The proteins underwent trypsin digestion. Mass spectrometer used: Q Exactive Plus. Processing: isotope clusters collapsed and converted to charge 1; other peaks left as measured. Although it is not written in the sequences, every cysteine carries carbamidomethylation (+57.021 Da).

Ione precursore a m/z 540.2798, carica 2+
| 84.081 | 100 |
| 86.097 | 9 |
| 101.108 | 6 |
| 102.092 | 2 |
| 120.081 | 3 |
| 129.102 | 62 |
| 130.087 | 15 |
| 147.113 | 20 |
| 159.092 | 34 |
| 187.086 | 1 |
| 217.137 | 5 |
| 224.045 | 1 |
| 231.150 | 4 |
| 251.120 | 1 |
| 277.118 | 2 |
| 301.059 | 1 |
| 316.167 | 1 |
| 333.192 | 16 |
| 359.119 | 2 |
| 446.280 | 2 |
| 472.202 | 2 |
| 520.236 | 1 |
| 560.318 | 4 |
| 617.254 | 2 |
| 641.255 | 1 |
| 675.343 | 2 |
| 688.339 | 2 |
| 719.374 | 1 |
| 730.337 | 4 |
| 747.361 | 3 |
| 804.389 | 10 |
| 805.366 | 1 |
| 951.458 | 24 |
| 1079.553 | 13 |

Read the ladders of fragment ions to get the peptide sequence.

The uncharged mass of the precursor at m/z 540.2798 (2+) is 1078.545 Da.

Take water plus a proton (19.018) as the start and read the y series from the C-terminus:
y1 147.113: +128.095 = K
y2 333.192: +186.079 = W
y3 446.280: +113.088 = L/I
y4 560.318: +114.038 = N
y5 675.343: +115.025 = D
y6 804.389: +129.046 = E
y7 951.458: +147.069 = F
What remains between the final y ion and the whole peptide (MH+)? 128.09 = K

Here is the b series, read from the N-terminus and starting from a proton (1.007):
b ion 520.236: +519.229 = an unread stretch
b ion 747.361: +227.125 = a gap that could be A + R, or L/I + N, or Q + V
Going from the last b ion to the whole peptide (MH+ minus water): 314.18 = a gap that could be K + W

The peptide in the match is KFEDNLWK, at 1078.545 Da by calculation. The ladders do not distinguish L from I.

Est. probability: 0.99
Fragment annotation: 147.11: y1; 333.19: y2; 446.28: y3; 560.32: y4; 675.34: y5; 804.39: y6; 951.46: y7; 520.24: b4; 747.36: b6; 129.10: y1-H2O; 130.09: y1-NH3; 316.17: y2-NH3; 617.25: b5-NH3; 730.34: b6-NH3; 101.11: a1; 719.37: a6; 1079.55: prec; 277.12: int FE; 359.12: int EDN; 472.20: int EDNL; 84.08: imm(K-NH3); 86.10: imm(L/I); 120.08: imm(F); 159.09: imm(W)